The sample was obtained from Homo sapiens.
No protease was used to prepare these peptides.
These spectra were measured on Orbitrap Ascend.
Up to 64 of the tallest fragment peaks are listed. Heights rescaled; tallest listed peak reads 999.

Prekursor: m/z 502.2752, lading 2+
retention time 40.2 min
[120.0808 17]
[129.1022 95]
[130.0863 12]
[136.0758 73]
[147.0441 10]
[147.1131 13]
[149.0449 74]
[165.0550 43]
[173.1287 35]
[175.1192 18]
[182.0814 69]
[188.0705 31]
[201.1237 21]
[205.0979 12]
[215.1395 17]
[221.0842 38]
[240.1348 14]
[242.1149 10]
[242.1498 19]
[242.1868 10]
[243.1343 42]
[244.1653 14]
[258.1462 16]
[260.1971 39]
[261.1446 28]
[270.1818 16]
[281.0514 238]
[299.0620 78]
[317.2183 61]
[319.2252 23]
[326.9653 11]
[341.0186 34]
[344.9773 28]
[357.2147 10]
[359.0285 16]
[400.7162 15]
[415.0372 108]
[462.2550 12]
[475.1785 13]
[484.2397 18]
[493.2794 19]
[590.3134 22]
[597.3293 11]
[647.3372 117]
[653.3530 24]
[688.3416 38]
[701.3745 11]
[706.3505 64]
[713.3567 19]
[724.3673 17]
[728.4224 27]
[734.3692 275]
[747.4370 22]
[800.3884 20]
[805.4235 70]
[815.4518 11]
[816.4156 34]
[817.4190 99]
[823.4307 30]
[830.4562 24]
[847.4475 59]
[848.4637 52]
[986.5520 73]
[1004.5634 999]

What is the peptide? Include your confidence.
GVISGGASDLK (99%)

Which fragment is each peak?
* 734.3692 = y8
* 647.3372 = y7
* 129.1022 = a2
* 847.4475 = y9
* 260.1971 = y2
* 590.3134 = y6
* 270.1818 = b3
* 258.1462 = y5-H2O++
* 147.1131 = y1
* 462.2550 = y4
* 130.0863 = y1-NH3
* 357.2147 = b4
* 242.1868 = a3

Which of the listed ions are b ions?
b3 and b4.

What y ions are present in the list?
y1, y2, y4, y6, y7, y8 and y9.

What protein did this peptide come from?
Structural maintenance of chromosomes protein 1A (SMC1A, Q14683), residues 650 to 660.

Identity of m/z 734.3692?
The peak at m/z 734.3692 is the ion y8, which here means the last 8 residues (SGGASDLK), charge 1+.